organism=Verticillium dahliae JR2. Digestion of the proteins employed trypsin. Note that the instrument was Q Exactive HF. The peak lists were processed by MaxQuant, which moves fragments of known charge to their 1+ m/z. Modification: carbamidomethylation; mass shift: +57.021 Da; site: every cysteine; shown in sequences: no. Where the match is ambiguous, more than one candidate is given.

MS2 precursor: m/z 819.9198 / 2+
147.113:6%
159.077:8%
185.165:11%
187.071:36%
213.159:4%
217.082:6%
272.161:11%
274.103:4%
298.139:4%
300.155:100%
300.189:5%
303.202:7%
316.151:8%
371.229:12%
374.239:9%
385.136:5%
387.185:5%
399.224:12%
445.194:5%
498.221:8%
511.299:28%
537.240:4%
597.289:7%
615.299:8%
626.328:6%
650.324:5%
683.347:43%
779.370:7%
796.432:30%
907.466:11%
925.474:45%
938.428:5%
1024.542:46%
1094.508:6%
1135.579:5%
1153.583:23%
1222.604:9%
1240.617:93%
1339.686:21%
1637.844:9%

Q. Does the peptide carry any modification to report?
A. No.

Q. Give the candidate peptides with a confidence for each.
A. GELVSEVEIGDHAGVK
Est. probability: 99%

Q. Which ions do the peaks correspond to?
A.
| m/z | ion |
|---|---|
| 147.11 | y1 |
| 303.20 | y3 |
| 374.24 | y4 |
| 511.30 | y5 |
| 626.33 | y6 |
| 683.35 | y7 |
| 796.43 | y8 |
| 925.47 | y9 |
| 1024.54 | y10 |
| 1153.58 | y11 |
| 1240.62 | y12 |
| 1339.69 | y13 |
| 187.07 | b2 |
| 300.16 | b3 |
| 399.22 | b4 |
| 615.30 | b6 |
| 907.47 | y9-H2O |
| 1135.58 | y11-H2O |
| 1222.60 | y12-H2O |
| 597.29 | b6-H2O |
| 159.08 | a2 |
| 272.16 | a3 |
| 371.23 | a4 |
| 185.17 | internal-LV-CO |
| 213.16 | internal-LV |
| 217.08 | internal-SE |
| 298.14 | internal-VSE-H2O |
| 300.19 | internal-LVS |
| 316.15 | internal-VSE |
| 445.19 | internal-SEVE |

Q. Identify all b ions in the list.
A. b2, b3, b4 and b6.

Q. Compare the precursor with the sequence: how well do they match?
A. The deviation from the calculated m/z of 819.9203 is -0.6 ppm.